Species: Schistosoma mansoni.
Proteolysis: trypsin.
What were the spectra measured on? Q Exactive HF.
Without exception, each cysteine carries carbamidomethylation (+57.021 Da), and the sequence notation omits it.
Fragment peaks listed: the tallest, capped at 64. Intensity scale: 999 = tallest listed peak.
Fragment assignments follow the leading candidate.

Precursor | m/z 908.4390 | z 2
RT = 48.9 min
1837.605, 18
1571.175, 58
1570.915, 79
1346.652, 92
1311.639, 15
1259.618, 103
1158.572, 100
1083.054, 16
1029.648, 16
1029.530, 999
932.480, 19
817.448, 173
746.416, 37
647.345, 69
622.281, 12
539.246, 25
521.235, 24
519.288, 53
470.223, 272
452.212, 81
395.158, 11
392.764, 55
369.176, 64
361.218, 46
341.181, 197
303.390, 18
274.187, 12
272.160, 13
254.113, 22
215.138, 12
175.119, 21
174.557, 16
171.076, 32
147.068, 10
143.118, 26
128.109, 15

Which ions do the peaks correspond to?
y1 +R	175.119
y2 +V	274.187
y3 +S	361.218
y5 +SA	519.288
y6 +Q	647.345
y7 +V	746.416
y8 +A	817.448
y9 +D	932.480
y10 +P	1029.530
y11 +E	1158.572
y12 +T	1259.618
y13 +S	1346.652
b4	369.176
b5 +T	470.223
b5-H2O	452.212
b6-H2O	539.246
a2	171.076
a4	341.181
internal IT	215.138
internal GIT	272.160

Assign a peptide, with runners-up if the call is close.
  [Gln->pyro-Glu]-QSGITSTEPDAVQSASVR, 99%